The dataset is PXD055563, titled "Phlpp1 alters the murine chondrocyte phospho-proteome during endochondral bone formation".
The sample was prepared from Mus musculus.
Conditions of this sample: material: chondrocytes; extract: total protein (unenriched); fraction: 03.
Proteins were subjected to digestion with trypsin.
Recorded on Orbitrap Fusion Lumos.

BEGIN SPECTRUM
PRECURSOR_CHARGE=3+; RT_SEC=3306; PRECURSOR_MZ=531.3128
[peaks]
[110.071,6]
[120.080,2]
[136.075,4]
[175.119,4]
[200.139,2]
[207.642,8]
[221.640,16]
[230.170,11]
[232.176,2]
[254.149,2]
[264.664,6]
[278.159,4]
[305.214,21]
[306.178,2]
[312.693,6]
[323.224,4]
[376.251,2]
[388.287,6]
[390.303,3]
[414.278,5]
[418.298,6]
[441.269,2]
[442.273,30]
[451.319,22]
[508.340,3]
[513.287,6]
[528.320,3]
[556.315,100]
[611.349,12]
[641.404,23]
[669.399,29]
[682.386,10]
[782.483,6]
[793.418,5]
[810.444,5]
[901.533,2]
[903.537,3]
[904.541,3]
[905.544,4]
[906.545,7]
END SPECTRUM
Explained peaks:
y1 +K[TMTpro]	451.319
y2 +C[Carbamidomethyl]	611.349
y2²⁺	306.178
y3 +A	682.386
y4 +Q	810.444
b1 +[TMTpro]-H	442.273
b1²⁺	221.640
b2 +N	556.315
b3 +L	669.399
b4 +L	782.483
y4-NH3	793.418
a1	414.278
a2	528.320
a3	641.404
immonium H	110.071
tag ion	305.214
Ranking: {"[TMTpro]-HNLLQAC[Carbamidomethyl]K[TMTpro]": "99%"}
Mods: a TMTpro tag on the N-terminus, carbamidomethylation on C7 and a TMTpro tag on K8 | Error: +0.3 ppm | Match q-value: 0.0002 | From protein: Structural maintenance of chromosomes protein 1A (Smc1a, Q9CU62) | Species: Mus musculus | Residues the ladder does not order: none